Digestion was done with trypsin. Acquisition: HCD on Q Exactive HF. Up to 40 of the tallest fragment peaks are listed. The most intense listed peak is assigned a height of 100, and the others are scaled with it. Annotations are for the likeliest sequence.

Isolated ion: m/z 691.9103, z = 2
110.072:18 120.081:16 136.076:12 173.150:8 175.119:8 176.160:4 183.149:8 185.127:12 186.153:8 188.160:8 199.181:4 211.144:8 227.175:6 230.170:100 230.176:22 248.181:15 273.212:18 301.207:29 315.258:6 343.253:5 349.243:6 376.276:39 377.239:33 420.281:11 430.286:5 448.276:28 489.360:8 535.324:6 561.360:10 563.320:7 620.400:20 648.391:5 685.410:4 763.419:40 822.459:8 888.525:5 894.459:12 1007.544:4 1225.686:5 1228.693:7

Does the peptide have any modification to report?
Yes. On the peptide: a TMT 6/10/11-plex tag on the N-terminus and a TMT 6/10/11-plex tag on K8.

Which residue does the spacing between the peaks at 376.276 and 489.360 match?
Taking the difference yields 113.084, in agreement with leucine or isoleucine (L/I), residue mass 113.084.

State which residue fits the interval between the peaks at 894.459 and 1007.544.
For a gap of 113.085, the match is leucine or isoleucine (L/I), with residue mass 113.084.

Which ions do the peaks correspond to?
tag ion 230.170
b5 763.419
y1 376.276
b1 301.207
b2 448.276
y3 620.400
a1 273.212
Imm-F 120.081
b6 894.459
a2 420.281
b3 561.360
y2 489.360
y5 822.459
b4 648.391
b7 1007.544

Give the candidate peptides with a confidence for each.
[TMT6plex]-AFLSDMIK[TMT6plex]
Match probability: 0.99
Other contenders: n/a

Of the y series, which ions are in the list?
y1, y2, y3 and y5.

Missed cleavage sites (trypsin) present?
Count: 0.

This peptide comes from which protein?
Lipopolysaccharide-responsive and beige-like anchor protein (LRBA, P50851), residues 841 to 848.

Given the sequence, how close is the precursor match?
The m/z calculates to 691.9095, so the error is +1.1 ppm.